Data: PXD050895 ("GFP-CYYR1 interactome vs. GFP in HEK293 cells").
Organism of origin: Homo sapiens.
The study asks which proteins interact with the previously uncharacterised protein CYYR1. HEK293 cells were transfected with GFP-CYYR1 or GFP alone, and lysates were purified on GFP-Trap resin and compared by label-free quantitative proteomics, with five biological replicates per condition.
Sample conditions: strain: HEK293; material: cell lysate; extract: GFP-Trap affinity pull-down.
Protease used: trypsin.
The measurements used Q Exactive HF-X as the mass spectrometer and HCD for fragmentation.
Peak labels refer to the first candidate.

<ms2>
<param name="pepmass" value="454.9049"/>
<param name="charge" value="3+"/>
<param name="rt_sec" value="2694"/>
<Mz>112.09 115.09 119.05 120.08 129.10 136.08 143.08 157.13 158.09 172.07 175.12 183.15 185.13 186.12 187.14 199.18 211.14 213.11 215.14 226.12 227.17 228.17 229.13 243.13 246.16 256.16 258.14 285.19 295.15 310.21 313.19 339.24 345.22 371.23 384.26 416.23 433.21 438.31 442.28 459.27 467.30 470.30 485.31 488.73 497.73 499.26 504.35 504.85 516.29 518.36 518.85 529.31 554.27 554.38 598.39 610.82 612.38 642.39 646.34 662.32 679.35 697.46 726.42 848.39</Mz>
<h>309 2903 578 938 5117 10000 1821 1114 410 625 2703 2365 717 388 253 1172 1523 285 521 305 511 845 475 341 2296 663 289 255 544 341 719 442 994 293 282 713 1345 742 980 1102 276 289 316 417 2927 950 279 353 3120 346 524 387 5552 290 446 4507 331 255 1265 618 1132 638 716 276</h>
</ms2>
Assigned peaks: y1 +R 175.12, y4++ +ERE 295.15, y6++ +FE 433.21, y7++ +E 497.73, y8++ +L 554.27, y9++ +L 610.82, y10++ +A 646.34, b2 +AA 143.08, b3 +L 256.16, y1-NH3 158.09, y6-NH3 848.39, y7-H2O++ 488.73, a2 115.09, a3 228.17, Imm-R-NH3 112.09, Imm-F 120.08
Peptide: AALLEFEERER
Estimated confidence: 99%
Could also be: nothing close
Mods: none; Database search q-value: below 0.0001; Protein's organism: Homo sapiens; Order not fixed by the main ion series: F6-E7, E8-E10
Further peaks fit a co-eluting peptide: VKGVTIVKPIVYGNVAR/4 at m/z 454.03, with y2 246.16, b3 285.19, y3 345.22, b4 384.26, y4 459.27, b5 485.31, y5 516.29, b6 598.39, y6 679.35, b7 697.46